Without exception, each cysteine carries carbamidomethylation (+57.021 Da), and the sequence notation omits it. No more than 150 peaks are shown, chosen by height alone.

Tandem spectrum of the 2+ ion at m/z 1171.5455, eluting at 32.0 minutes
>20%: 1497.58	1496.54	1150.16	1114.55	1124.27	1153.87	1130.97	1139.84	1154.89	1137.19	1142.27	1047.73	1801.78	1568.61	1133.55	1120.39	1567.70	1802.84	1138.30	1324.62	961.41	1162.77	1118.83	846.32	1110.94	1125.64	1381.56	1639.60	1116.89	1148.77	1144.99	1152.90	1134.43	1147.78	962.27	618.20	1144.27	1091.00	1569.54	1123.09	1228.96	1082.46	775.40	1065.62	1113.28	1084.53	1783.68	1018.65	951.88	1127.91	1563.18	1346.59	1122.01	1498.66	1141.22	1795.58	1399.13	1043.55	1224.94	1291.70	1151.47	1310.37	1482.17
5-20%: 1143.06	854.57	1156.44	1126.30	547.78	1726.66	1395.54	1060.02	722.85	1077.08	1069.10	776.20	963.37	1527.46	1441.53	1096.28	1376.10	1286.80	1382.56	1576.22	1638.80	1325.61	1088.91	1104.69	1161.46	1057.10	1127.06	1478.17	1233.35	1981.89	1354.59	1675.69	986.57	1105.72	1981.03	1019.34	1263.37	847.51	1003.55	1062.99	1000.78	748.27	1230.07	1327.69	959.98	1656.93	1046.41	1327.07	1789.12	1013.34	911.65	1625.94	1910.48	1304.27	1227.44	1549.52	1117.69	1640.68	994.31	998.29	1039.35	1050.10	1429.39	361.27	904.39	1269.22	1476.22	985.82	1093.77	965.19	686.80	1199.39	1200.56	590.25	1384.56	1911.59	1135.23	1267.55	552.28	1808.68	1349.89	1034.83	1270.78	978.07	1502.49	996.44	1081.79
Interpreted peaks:
361.27: y3+
618.20: y6+
775.40: b8+
776.20: b8+ isotope
846.32: y8+ or b9+
961.41: y9+ or b10+
986.57: y19++
1161.46: y11+
1162.77: precursor-H2O++
1324.62: y12+
1325.61: y12+ isotope
1381.56: y13+
1382.56: y13+ isotope
1496.54: y14+
1497.58: y14+ isotope
1567.70: y15+
1568.61: y15+ isotope
1638.80: y16+
1801.78: y17+
1802.84: y17+ isotope
Candidates: {"AADIAVYAAN[+0.9840]GYTVDEVADAGER": "70%"}
Precursor neutral mass: 2341.076 Da

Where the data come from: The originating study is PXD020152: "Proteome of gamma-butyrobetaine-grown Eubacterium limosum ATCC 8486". Organism: Eubacterium limosum. Sample conditions: strain: ATCC 8486; genome: CP019962.1; material: cells; treatment: gamma-butyrobetaine as growth substrate; dose: 50 mM; medium: defined anaerobic low salt medium. Proteins were cut into peptides with trypsin. Run on Orbitrap Fusion. Low-resolution MS/MS; allow 0.5 m/z on fragment masses.